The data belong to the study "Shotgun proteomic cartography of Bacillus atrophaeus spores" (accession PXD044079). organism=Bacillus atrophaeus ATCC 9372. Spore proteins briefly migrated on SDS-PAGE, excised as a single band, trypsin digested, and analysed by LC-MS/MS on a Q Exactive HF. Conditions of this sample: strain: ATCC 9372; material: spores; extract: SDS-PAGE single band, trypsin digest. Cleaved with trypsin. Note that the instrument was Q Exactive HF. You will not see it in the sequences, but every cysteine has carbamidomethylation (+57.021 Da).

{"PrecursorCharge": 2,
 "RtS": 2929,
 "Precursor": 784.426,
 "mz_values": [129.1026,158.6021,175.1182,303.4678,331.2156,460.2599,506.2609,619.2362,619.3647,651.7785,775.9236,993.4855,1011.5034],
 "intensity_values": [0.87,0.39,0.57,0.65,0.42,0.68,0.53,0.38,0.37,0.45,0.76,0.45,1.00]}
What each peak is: 175.12 = y1 +R; 331.22 = y2 +R; 460.26 = y3 +E; 1011.50 = y8; 506.26 = y8++
Leading candidate: VKESIPELPDERR
Confidence: 90%
Mods: none | Chemical formula: C67H114N20O23 | Intensity explained: 43% | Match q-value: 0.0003 | Taxon: Bacillus atrophaeus | Order not shown by the fragments: V1-I5, P6-D10